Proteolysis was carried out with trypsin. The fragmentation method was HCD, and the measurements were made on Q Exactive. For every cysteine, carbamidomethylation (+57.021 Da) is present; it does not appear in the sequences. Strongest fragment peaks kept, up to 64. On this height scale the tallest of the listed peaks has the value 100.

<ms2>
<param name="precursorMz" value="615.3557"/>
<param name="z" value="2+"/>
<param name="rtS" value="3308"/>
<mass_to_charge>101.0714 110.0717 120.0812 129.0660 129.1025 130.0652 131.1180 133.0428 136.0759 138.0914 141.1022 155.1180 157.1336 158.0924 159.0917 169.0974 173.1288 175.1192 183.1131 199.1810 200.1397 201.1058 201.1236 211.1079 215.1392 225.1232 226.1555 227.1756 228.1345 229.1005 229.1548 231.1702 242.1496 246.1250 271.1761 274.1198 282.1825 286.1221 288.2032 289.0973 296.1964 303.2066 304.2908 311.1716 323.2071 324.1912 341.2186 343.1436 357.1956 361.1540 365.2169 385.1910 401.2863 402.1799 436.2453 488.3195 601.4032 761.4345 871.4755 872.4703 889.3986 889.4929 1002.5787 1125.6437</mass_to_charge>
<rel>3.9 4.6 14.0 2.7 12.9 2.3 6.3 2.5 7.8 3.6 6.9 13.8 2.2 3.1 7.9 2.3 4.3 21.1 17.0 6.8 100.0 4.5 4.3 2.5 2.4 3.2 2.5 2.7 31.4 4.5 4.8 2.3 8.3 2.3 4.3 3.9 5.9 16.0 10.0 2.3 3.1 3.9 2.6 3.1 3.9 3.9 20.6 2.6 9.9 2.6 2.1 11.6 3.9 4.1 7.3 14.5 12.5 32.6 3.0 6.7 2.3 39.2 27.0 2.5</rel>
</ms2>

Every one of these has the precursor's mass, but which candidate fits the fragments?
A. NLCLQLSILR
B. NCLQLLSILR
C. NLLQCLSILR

Option C. Per candidate, the matched b and y ions number 7 for A, 5 for B and 10 for C.

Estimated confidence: 99%
Peaks accounted for: 175.1192 = y(1) | 288.2032 = y(2) | 401.2863 = y(3) | 488.3195 = y(4) | 601.4032 = y(5) | 761.4345 = y(6) | 889.4929 = y(7) | 1002.5787 = y(8) | 228.1345 = b(2) | 341.2186 = b(3) | 158.0924 = y(1)-NH3 | 271.1761 = y(2)-NH3 | 871.4755 = y(7)-H2O | 872.4703 = y(7)-NH3 | 436.2453 = y(7)-H2O++ | 211.1079 = b(2)-NH3 | 323.2071 = b(3)-H2O | 324.1912 = b(3)-NH3 | 200.1397 = a(2) | 173.1288 = LS-CO internal | 183.1131 = LS-H2O internal | 199.1810 = LL-CO internal | 201.1236 = LS internal | 227.1756 = LL internal | 242.1496 = LQ internal | 246.1250 = CL-CO internal | 274.1198 = CL internal | 289.0973 = QC internal | 343.1436 = CLS-H2O internal | 361.1540 = CLS internal | 402.1799 = LQC internal | 101.0714 = imm Q | 133.0428 = imm C(cam)